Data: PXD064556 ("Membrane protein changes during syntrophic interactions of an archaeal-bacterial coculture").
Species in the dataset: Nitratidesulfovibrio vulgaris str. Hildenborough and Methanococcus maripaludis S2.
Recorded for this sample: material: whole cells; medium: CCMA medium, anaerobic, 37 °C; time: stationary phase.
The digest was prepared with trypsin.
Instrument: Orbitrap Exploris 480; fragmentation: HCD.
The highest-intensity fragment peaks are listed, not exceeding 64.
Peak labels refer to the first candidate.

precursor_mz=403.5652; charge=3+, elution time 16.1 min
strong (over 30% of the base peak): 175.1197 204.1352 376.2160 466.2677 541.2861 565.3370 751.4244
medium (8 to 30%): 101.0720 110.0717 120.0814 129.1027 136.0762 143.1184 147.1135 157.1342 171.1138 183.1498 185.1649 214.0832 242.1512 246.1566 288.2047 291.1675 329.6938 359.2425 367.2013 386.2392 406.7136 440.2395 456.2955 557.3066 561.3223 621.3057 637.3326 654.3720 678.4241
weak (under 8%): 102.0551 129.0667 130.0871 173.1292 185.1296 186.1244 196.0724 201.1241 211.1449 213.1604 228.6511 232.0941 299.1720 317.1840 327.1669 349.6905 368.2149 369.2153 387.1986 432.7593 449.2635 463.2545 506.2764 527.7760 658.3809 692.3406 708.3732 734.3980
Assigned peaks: 175.12 (y1 +R); 246.16 (y2 +A); 440.24 (y4 +GH); 541.29 (y5 +T); 654.37 (y6 +L); 751.42 (y7 +P); 376.22 (y7(2+)); 432.76 (y8(2+) +L); 171.11 (b2 +LG); 734.40 (y7-NH3); 327.17 (b4-H2O); 143.12 (a2); 214.08 (GSS-H2O internal); 232.09 (GSS internal); 369.22 (PLTG internal); 506.28 (PLTGH internal); 110.07 (immonium H)
Sequence: LGSSLPLTGHAR
Probability: 99%
Chemical formula: C52H89N17O16
Error: +5.3 ppm
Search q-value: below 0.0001
Taxon: Nitratidesulfovibrio vulgaris
Observed mass: 1207.674 Da
Order not shown by the fragments: L1-G2, G9-H10
Further peaks fit a co-eluting peptide: GAIVVYGK, charge 2, m/z 403.75; its peaks: 129.07 (b2); 147.11 (y1); 204.14 (y2); 242.15 (b3); 367.20 (y3); 466.27 (y4); 565.34 (y5); 678.42 (y6)